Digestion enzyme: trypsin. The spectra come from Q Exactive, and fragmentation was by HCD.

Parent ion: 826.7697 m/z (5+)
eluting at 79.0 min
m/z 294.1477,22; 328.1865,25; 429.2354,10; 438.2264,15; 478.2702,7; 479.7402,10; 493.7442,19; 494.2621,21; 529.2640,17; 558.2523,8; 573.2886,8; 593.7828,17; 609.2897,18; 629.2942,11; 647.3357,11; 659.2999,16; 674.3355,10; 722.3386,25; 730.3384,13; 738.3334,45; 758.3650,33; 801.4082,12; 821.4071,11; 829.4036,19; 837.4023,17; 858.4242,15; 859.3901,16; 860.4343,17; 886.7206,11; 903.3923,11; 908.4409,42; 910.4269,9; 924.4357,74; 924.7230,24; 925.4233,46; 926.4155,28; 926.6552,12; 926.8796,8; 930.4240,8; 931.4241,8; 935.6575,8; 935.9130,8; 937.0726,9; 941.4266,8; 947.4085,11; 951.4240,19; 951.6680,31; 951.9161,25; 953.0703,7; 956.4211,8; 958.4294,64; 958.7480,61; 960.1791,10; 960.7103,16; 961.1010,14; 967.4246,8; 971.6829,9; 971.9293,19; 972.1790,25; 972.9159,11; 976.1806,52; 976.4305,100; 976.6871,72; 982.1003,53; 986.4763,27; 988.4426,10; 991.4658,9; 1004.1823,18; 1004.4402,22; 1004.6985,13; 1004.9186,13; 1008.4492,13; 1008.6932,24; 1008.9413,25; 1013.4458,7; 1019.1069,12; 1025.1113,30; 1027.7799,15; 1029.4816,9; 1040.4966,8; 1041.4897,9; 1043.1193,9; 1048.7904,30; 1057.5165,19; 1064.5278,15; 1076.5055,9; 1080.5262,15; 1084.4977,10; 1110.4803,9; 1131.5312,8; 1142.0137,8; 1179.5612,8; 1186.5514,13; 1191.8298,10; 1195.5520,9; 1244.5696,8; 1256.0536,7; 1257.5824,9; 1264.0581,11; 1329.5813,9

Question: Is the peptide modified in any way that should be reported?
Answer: Yes, report oxidation on M37.

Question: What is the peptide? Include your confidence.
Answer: VEVTKDEGQAEATNMDEDADGKKEQTDDGVSVEDTVM(ox)K
Reliability: 99%
Competing matches: n/a

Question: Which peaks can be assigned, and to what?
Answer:
mz,ion
294.15,y2
328.19,b3
429.24,b4
493.74,b9^2
494.26,y4
529.26,b10^2
593.78,b11^2
609.29,y5
629.29,b12^2
674.34,y6-CH4SO
738.33,y6
801.41,b7
837.40,y7
858.42,b8
860.43,y8-CH4SO
886.72,y24^3
924.44,y8
924.72,y25^3
958.43,y26^3
972.92,b18-H2O^2
982.10,y27^3
986.48,b9
991.47,y18^2
1025.11,y28^3
1040.50,b10-NH3
1048.79,y29^3
1057.52,b10
1080.53,y10
1084.50,y20^2
1110.48,y31^3
1142.01,y21^2
1186.55,b11
1191.83,y33^3
1195.55,y11
1257.58,b12
1264.06,y23^2
1329.58,y24^2

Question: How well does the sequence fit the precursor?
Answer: The error is +0.2 ppm relative to the theoretical m/z of 826.7695.